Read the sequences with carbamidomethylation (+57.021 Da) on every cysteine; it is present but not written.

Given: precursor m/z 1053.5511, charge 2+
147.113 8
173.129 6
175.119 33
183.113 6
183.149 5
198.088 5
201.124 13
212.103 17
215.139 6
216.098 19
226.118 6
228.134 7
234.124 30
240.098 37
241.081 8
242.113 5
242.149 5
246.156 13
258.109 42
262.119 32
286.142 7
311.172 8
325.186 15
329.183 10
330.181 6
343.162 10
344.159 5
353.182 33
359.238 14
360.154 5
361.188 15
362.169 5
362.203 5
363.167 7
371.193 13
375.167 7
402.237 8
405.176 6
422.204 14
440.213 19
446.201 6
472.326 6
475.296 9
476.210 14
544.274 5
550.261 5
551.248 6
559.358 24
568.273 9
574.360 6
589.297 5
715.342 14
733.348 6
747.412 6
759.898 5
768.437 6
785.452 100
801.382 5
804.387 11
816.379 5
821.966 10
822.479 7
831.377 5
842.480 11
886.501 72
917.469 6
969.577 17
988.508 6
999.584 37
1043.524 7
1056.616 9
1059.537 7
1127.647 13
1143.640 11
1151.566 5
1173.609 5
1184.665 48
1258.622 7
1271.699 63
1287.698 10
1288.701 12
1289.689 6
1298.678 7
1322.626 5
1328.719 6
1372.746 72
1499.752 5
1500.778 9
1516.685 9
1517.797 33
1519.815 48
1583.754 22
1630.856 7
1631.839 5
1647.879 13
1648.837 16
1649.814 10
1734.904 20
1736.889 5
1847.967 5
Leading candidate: NFVDLPNYSSPNALVLNTK
Est. probability: 98%
Modified residues: none
Formula: C95H148N24O30
Calculated mass: 2105.0793 Da
Mass error: +4.0 ppm
Share of listed intensity explained: 16%
Precursor neutral mass: 2105.088 Da
Order not fixed by the main ion series: N1-F2, P6-Y8, P11-L14, N17-T18
Peak assignments:
  147.113 y1+
  234.124 a2+
  262.119 b2+
  344.159 b3-NH3+
  361.188 b3+
  362.203 y3+
  475.296 y4+
  476.210 b4+
  574.360 y5+
  589.297 b5+
  969.577 y9+
  1056.616 y10+
  1143.640 y11+
  1288.701 y12-H2O+
  1289.689 y12-NH3+
  1500.778 y14-NH3+
  1517.797 y14+
  1630.856 y15+
Apparently also in the isolation window: EQLSQFTSGQITPESLLAR, 2+, precursor 1053.05. Ions: y1+ 175.119, y2+ 246.156, b2+ 258.109, y3+ 359.238, b3+ 371.193, y4+ 472.326, y5+ 559.358, b6+ 733.348, y7+ 785.452, y8+ 886.501, y9+ 999.584, y10+ 1127.647, y11+ 1184.665, y12+ 1271.699, y13+ 1372.746, y14+ 1519.815, y15+ 1647.879, y16+ 1734.904

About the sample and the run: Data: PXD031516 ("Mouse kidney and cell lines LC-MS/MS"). Sample from Mus musculus. Recorded for this sample: genotype: wild type. The proteins underwent trypsin digestion. Fragmented by HCD.